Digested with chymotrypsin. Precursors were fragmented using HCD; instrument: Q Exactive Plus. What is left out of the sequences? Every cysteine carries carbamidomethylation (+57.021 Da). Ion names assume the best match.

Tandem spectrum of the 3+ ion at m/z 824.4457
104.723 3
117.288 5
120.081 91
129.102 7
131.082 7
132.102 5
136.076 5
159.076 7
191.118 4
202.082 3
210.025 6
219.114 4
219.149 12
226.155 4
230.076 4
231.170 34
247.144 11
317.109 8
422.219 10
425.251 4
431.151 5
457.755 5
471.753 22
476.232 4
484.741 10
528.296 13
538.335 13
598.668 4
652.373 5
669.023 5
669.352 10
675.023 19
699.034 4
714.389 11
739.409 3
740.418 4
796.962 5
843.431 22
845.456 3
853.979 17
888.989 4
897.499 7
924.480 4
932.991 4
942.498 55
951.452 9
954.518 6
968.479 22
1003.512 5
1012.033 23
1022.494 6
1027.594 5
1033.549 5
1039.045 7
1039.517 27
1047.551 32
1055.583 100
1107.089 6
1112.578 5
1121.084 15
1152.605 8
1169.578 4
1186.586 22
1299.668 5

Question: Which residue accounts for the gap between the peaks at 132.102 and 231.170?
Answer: Peak-to-peak difference 99.068; matches valine (V), residue mass 99.068.

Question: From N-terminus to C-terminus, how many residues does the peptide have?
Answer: Length: 25 residues.

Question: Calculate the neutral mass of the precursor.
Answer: The value is 2470.315 Da, the product of (m/z − 1.00728) and 3.

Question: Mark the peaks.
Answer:
- 132.102: y1 +L
- 231.170: y2 +V
- 159.076: b2 +SA
- 714.389: b8
- 843.431: b9 +E
- 422.219: b9(2+)
- 942.498: b10 +V
- 471.753: b10(2+)
- 1055.583: b11 +L
- 528.296: b11(2+)
- 740.418: b16(2+)
- 796.962: b17(2+) +L
- 853.979: b18(2+) +N
- 897.499: b19(2+) +S
- 954.518: b20(2+) +N
- 1012.033: b21(2+) +D
- 1047.551: b22(2+) +A
- 1121.084: b23(2+) +F
- 888.989: b19-NH3(2+)
- 1003.512: b21-NH3(2+)
- 1039.045: b22-NH3(2+)
- 1112.578: b23-NH3(2+)
- 131.082: a2
- 1027.594: a11
- 191.118: internal-AF-CO
- 202.082: internal-NS
- 219.114: internal-AF
- 219.149: internal-FV-CO
- 226.155: internal-PK
- 230.076: internal-ND
- 247.144: internal-FV
- 317.109: internal-SND
- 425.251: internal-PKAGA
- 431.151: internal-NSND
- 538.335: internal-PKAGAL
- 120.081: imm. F

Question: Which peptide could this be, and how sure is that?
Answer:
#1 SAGATRAVEVLPKAGALNSNDAFVL: 99%

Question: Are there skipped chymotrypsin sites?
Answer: 2, on the C-terminal side of L17 and F23.

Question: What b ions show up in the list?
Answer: b2, b8, b9, b10, b11, b16, b17, b18, b19, b20, b21, b22 and b23.